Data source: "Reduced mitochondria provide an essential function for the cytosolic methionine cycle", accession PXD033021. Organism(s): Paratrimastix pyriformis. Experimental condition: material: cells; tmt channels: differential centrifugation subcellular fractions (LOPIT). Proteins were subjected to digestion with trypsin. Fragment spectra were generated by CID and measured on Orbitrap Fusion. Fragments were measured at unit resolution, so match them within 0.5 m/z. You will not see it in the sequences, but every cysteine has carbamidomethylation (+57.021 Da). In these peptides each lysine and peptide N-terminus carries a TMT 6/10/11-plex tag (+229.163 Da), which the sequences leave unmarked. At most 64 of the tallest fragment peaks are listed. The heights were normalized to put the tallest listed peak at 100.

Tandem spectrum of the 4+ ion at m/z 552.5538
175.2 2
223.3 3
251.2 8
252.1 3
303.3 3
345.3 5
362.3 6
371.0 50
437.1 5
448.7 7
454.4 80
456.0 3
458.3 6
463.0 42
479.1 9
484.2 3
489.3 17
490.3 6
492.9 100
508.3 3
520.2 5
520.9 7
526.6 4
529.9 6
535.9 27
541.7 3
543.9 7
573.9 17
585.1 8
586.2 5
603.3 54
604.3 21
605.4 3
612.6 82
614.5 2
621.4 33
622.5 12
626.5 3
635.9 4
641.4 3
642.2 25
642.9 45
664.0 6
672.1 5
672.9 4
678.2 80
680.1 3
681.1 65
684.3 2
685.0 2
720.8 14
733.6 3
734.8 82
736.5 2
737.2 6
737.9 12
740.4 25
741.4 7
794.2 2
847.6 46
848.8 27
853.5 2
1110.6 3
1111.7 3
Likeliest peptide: DLYLLHLADAIHNWQR
Assignment confidence: almost certain
Alternatives: -
Mass error: +0.5 ppm
Share of listed intensity explained: 80%
Bond coverage: 14 of 15
Organism: Paratrimastix pyriformis
Precursor neutral mass: 2206.186 Da
Order not shown by the fragments: none
Matched peaks: y1 175.2, y2 303.3, y3 489.3, y4 603.3, y5 740.4, y6 853.5, y7++ 463.0, y8++ 520.2, y9 1110.6, y10++ 612.6, y11++ 681.1, y11+++ 454.4, b1 345.3, b2 458.3, b3 621.4, b5 847.6, b6++ 492.9, b8++ 585.1, b9++ 642.2, b10++ 678.2, b11++ 734.8, b12+++ 535.9, b13+++ 573.9, y9+++ or y5++ 371.0, y3 M+1 490.3, y4 M+1 604.3, b3 M+1 622.5, y5 M+1 741.4, y9 M+1 1111.7